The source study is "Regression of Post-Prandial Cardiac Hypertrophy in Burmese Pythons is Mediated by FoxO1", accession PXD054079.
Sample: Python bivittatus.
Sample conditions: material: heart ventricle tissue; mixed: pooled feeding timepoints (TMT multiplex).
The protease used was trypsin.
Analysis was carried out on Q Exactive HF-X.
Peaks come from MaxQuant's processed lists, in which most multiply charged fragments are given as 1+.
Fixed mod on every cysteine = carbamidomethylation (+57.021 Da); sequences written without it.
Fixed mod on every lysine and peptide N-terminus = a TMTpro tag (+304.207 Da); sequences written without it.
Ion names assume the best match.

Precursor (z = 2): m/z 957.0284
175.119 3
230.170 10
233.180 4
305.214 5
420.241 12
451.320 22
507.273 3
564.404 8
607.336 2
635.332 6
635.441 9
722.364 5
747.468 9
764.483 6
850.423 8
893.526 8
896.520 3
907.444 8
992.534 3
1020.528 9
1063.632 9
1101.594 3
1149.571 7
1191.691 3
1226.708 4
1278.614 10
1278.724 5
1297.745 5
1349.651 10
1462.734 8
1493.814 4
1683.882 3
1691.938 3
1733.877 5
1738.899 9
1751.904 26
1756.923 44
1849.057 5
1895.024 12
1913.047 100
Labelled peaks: 305.214: intact tag; 420.241: b1; 451.320: y1; 507.273: b2; 564.404: y2; 607.336: a3; 635.332: b3; 635.441: y3; 722.364: b4; 764.483: y4; 850.423: b5; 893.526: y5; 907.444: b6; 992.534: a7; 1020.528: b7; 1063.632: y7; 1149.571: b8; 1191.691: y8; 1278.614: b9; 1278.724: y9; 1349.651: b10; 1462.734: b11; 1493.814: y11; 1913.047: prec
Top hit: N[+0.9840]SQSQGIEEALK, high
Modifications: deamidation on N1
Chemical formula: C69[13C]14H139N17[15N]4O29
Calculated monoisotopic mass: 1912.0399 Da
Error: +1.2 ppm
Intensity explained: 65%
Backbone bonds with an ion: 11 of 11
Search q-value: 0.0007
Protein: Vinculin (VCL, A0A9F2N7E9)
Protein positions: 217-228
Neutral mass: 1912.042 Da
Stretches of unproven order: none